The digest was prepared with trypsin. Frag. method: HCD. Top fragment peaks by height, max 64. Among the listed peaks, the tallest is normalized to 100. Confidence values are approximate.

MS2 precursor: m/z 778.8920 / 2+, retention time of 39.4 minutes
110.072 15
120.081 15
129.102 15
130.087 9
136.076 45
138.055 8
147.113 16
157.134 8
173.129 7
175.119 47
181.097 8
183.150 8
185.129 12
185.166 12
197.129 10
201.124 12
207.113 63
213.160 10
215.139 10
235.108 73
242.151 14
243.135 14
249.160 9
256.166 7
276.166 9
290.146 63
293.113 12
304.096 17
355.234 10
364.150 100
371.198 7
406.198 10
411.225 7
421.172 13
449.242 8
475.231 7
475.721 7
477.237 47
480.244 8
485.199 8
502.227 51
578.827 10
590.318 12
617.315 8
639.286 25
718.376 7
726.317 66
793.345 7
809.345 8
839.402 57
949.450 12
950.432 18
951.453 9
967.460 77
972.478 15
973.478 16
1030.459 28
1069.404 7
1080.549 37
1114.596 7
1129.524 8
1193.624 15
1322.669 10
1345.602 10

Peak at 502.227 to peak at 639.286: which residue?
The match is histidine (H): gap 137.059, residue mass 137.059.

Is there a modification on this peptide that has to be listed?
No, none to report.

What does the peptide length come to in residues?
Length: 13 residues.

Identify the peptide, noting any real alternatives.
AYELIQISHPDDR
Conf.: near certain

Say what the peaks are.
110.072: H immonium
136.076: Y immonium
173.129: internal-IS-CO
175.119: y1
201.124: internal-IS
207.113: a2
215.139: internal-EL-CO
235.108: b2
242.151: internal-IQ
243.135: internal-EL
290.146: y2
293.113: internal-YE
355.234: internal-LIQ
364.150: b3
406.198: internal-YEL
449.242: a4
475.231: y8-H2O^2
475.721: y8-NH3^2
477.237: b4
485.199: y4-NH3
502.227: y4
590.318: b5
639.286: y5
718.376: b6
726.317: y6
839.402: y7
949.450: y8-H2O
950.432: y8-NH3
967.460: y8
1080.549: y9
1193.624: y10
1322.669: y11